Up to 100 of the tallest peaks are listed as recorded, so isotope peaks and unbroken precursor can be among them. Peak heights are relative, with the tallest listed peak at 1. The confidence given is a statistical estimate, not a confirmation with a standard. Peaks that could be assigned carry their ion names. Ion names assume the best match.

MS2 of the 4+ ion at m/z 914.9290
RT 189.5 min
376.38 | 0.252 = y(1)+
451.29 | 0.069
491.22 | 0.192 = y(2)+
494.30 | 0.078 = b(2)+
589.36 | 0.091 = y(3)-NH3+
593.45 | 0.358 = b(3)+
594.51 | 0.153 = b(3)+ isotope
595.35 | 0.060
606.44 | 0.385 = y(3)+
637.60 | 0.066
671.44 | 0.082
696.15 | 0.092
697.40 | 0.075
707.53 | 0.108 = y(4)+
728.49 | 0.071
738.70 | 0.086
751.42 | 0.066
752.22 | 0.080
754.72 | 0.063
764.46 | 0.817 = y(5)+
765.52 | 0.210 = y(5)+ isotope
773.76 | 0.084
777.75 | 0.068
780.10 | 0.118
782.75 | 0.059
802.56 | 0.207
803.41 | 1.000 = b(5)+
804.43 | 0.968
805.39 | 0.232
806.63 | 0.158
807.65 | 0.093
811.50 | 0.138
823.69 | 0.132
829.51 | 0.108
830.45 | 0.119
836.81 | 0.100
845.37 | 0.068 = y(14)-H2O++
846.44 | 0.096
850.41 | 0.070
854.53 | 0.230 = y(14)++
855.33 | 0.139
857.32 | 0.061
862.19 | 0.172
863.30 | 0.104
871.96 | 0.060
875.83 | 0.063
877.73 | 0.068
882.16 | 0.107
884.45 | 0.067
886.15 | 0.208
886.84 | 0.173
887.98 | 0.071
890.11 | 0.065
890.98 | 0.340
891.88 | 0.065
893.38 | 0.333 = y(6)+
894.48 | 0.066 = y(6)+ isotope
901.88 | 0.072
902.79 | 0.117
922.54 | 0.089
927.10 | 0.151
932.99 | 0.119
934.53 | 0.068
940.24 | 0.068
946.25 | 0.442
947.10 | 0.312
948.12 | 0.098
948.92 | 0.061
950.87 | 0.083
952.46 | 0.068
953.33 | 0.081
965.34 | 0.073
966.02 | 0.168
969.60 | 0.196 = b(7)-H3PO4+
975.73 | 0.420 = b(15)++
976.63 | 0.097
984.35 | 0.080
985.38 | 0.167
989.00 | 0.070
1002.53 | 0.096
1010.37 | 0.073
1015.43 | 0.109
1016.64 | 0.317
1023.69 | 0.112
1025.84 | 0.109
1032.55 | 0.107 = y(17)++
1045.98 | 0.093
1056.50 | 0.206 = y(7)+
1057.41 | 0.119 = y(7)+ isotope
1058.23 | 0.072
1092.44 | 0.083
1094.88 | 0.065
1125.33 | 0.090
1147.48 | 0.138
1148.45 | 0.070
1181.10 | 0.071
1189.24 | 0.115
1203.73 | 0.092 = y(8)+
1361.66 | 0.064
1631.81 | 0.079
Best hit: [TMT6plex]-YTVPLPS[Phospho]PVQDSENLSGESGSFYEGTDDK[TMT6plex]
Posterior probability: 0.60
Other contenders: [TMT6plex]-YTVPLPSPVQDSENLSGES[Phospho]GSFYEGTDDK[TMT6plex], probability 0.20; [TMT6plex]-YTVPLPSPVQDSENLSGESGS[Phospho]FYEGTDDK[TMT6plex], probability 0.15
The site of the modification is ambiguous.
Neutral mass: 3655.687 Da

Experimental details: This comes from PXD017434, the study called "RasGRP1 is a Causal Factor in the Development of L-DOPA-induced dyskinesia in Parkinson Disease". This sample is of Mus musculus origin. Conditions of this sample: material: striatum; treatment: L-DOPA; extract: phosphopeptide enrichment (Fe-NTA). Proteins were subjected to digestion with trypsin. The instrument in this experiment was Orbitrap Fusion; ions were fragmented by CID. Expect fragment mass errors of up to 0.5 m/z.